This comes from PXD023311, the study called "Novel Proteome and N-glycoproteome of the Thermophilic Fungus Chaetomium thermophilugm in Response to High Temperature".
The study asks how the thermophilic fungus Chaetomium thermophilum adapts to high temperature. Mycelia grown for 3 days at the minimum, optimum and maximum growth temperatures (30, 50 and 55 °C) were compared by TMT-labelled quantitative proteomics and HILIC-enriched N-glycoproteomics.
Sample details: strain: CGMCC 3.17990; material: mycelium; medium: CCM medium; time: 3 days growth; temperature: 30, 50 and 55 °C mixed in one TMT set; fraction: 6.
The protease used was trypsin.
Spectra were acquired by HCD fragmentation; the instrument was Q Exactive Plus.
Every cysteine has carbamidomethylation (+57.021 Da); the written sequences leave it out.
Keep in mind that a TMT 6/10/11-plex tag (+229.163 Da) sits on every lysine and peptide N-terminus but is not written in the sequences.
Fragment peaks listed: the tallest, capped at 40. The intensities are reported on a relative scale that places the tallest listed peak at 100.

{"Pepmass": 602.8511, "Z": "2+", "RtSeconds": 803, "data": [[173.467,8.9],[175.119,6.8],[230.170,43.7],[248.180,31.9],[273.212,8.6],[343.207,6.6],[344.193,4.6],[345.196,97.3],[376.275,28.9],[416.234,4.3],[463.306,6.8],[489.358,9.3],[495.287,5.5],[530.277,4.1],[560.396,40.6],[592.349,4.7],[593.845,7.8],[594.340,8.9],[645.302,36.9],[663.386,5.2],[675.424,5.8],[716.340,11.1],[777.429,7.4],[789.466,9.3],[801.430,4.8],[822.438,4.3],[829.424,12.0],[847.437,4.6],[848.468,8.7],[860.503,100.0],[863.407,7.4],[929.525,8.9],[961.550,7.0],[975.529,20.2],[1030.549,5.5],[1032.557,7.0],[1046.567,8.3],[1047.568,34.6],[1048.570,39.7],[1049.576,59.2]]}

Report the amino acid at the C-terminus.
Lysine (K).

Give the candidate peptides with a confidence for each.
N[Deamidated]ANDALK (0.99)

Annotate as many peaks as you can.
- 230.170: tag ion
- 345.196: b1
- 376.275: y1
- 416.234: b2
- 489.358: y2
- 530.277: b3
- 560.396: y3
- 593.845: p-H2O++
- 594.340: p-NH3++
- 645.302: b4
- 675.424: y4
- 716.340: b5
- 789.466: y5
- 801.430: a6
- 829.424: b6
- 860.503: y6

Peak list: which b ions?
b1, b2, b3, b4, b5 and b6.